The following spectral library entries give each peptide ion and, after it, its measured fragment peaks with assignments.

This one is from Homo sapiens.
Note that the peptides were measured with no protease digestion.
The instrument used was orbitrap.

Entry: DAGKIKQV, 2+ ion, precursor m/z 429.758
70.07/30|72.08/53 (Imm-V)|84.05/14 (Imm-Q-NH3)
84.08/32 (Imm-K-NH3)|86.10/57 (Imm-L/I)|101.07/17 (Imm-Q)
110.07/6|118.09/20 (y1)|128.08/19
129.10/96|136.08/9|141.07/8
155.08/4|159.08/100 (a2)|175.07/13
183.11/9|186.12/34 (internal-GK)|187.07/33 (b2)
195.11/5|228.14/20 (y2-H2O)|229.12/17 (y2-NH3)
242.19/13 (internal-KI)|246.15/12 (y2)|272.16/10
299.21/7 (internal-GKI)|304.70/4|313.70/10
315.70/8|328.21/6 (y6-NH3²⁺)|336.72/18 (y6²⁺)
349.73/5|354.18/5 (b4-H2O)|359.03/7
362.21/17 (b7-H2O²⁺)|363.73/8 (y7-NH3²⁺)|370.24/10 (internal-IKQ)
371.22/12 (b7²⁺)|371.71/5|372.19/12 (b4)
374.24/13 (y3)|379.70/27|380.22/26
398.24/5|399.20/5|406.75/8
421.24/10 (prec-NH3²⁺)|427.30/9 (internal-GKIK)|467.26/8 (b5-H2O)
470.30/5 (y4-NH3)|485.27/22 (b5)|487.33/12 (y4)
537.35/8|538.34/4|555.36/8
573.37/5|584.37/5|612.36/9
627.38/6|645.39/11|672.44/6 (y6)
683.03/11|719.05/28|743.48/30 (y7)
997.55/7
Confidence: firm

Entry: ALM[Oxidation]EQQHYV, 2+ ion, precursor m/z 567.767
84.08/36|86.10/56 (Imm-L/I)|110.07/42 (Imm-H)
120.08/48|129.10/38|136.08/48 (Imm-Y)
157.13/100 (a2)|180.10/12|185.13/33 (b2)
213.06/15|215.10/9|232.13/11
235.11/16|249.10/8|263.10/6
268.16/6 (b3-CH4SO)|277.09/6|281.15/18 (y2)
301.13/10|332.16/10 (b3)|393.25/5
394.18/6 (internal-QQH)|398.25/9|403.17/8
405.14/7 (internal-M[Oxidation]EQ)|418.21/27 (y3)|443.71/8
455.27/7|477.23/6|495.25/6
508.77/8|512.30/13|523.22/7 (internal-EQQH)
528.26/5 (y4-H2O)|529.24/6 (y4-NH3)|529.32/12
533.20/6 (internal-M[Oxidation]EQQ)|544.31/7|606.26/10
640.39/10|642.27/7|657.29/8
670.26/9|674.33/7 (y5)|686.29/8
737.40/29|755.42/55|756.41/8
785.36/10 (y6-H2O)|803.38/21 (y6)|809.47/8
852.43/12|874.50/42|886.41/18 (y7-CH4SO)
902.48/39|927.51/8|950.41/20 (y7)
999.50/26 (y8-CH4SO)|1017.51/43|1034.54/48
1070.56/14|1088.60/24|1116.58/19
1133.61/97
Confidence: firm